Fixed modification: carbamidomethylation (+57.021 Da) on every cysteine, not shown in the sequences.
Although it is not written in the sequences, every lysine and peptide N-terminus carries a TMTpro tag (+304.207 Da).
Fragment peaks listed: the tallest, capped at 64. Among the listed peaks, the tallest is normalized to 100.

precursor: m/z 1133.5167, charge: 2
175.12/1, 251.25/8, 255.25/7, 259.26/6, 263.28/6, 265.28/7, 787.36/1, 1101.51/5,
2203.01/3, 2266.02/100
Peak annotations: {"175.12": "y1", "787.36": "b4", "1101.51": "precursor-CH4SO²⁺", "2266.02": "precursor"}
Possible peptides:
1. DGYM[+15.9949]PSQYNSQNWEAR	0.60
Precursor neutral mass: 2265.019 Da

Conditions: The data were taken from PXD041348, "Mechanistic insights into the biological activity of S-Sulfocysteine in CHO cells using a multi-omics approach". organism=Cricetulus griseus. Sample conditions: run type: fraction series; strain: CHO-K1 GS; material: cells; extract: tryptic peptides, high pH reversed-phase fraction; fraction: fraction 2. The digestion used trypsin. Note that the instrument was timsTOF Pro.